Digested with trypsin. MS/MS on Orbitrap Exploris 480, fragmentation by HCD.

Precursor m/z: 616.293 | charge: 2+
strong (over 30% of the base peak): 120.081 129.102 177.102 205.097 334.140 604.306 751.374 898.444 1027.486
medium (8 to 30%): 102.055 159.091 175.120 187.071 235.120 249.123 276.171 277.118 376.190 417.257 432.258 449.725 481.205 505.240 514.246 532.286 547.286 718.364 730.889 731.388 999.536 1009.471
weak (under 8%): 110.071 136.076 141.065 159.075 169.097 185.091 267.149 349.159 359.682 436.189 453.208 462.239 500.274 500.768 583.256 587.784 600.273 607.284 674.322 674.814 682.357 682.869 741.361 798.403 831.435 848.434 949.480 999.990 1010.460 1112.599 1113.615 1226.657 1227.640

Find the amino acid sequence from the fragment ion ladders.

The precursor at m/z 616.293, charge 2+, has a neutral mass of 1230.571 Da.

Starting from water plus a proton (19.018), the y series reads from the C-terminus:
y1 175.120: +156.102 = R
y3 432.258: +257.138 = possibly E + K, or R + T
y4 547.286: +115.028 = D
y5 604.306: +57.020 = G
y6 751.374: +147.068 = F
y7 898.444: +147.070 = F
y8 1027.486: +129.042 = E
Final y -> MH+: 204.09 = possibly F + G

b fragments, read from the N-terminus, starting with one proton (1.007):
b2 205.097: +204.090 = possibly F + G
b3 334.140: +129.043 = E
b4 481.205: +147.065 = F

Partial sequence: [204.090 Da]EFFGD[257.138 Da]R.

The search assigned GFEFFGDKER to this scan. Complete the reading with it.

GF accounts for the 204.090 gap (calc. 204.090).
KE accounts for the 257.138 gap (calc. 257.138).
Calculated mass 1230.567 Da; observed 1230.571 Da.

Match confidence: 99%
Fragment assignments:
ion	m/z
immonium E	102.055
immonium F	120.081
y_1	175.120
a_2	177.102
b_2	205.097
internal-FE-CO	249.123
internal-FE	277.118
b_3	334.140
y_6++	376.190
y_3	432.258
y_7++	449.725
b_4	481.205
y_8-H2O++	505.240
y_8++	514.246
y_4	547.286
y_9++	587.784
y_5	604.306
p-H2O++	607.284
y_6	751.374
y_7	898.444
y_8-H2O	1009.471
y_8-NH3	1010.460
y_8	1027.486